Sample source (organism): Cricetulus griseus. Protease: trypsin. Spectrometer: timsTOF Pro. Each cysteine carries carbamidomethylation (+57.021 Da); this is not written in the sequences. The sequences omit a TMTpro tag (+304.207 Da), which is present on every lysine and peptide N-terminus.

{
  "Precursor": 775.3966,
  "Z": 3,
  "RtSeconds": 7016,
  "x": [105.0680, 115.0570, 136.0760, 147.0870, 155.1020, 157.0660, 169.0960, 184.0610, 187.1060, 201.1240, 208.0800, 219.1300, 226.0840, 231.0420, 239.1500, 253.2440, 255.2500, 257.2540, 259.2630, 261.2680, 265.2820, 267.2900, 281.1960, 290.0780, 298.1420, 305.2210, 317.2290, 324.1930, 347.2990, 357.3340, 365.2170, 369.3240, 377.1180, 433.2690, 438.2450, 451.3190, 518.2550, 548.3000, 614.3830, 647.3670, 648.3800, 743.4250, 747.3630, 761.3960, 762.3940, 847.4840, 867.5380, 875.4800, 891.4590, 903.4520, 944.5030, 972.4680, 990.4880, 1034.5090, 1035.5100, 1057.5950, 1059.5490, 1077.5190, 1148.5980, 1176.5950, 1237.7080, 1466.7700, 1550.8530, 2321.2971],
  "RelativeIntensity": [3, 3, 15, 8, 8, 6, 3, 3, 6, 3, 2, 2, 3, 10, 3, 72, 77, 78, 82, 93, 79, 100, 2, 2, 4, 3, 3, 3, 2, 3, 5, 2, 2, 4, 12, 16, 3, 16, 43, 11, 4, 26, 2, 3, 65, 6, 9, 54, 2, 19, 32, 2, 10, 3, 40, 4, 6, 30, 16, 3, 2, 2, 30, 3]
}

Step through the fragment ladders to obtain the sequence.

The precursor ion (m/z 775.3966, charge 3+) has a neutral mass of 2323.168 Da.

y series read C-terminus first; origin at water plus a proton (19.018):
y1 451.3190: +432.3012 = K(+304.21)
y2 614.3830: +163.0640 = Y
y3 743.4250: +129.0420 = E
y4 903.4520: +160.0270 = C(+57.02)
y5 990.4880: +87.0360 = S
y6 1077.5190: +87.0310 = S
y7 1176.5950: +99.0760 = V
Gap from the last y ion to MH+: 1147.58 = unidentified residues

b series | from N-terminus | start H+ (1.007):
b1 433.2690: +432.2617 = Q with the terminal +304.21
b2 548.3000: +115.0310 = D
b3 647.3670: +99.0670 = V
b4 762.3940: +115.0270 = D
b5 875.4800: +113.0860 = L/I
b6 1035.5100: +160.0300 = C(+57.02)
b7 1148.5980: +113.0880 = L/I

The peptide matched here is QDVDLCLVSSCEYK; its mass is calculated as 2323.169 Da. These steps cannot tell L from I.

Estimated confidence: secure
Assignments: 136.08 imm Y | 433.27 b1 | 451.32 y1 | 548.30 b2 | 614.38 y2 | 647.37 b3 | 743.43 y3 | 762.39 b4 | 847.48 a5 | 875.48 b5 | 903.45 y4 | 972.47 y5-H2O | 990.49 y5 | 1035.51 b6 | 1077.52 y6 | 1148.60 b7 | 1176.60 y7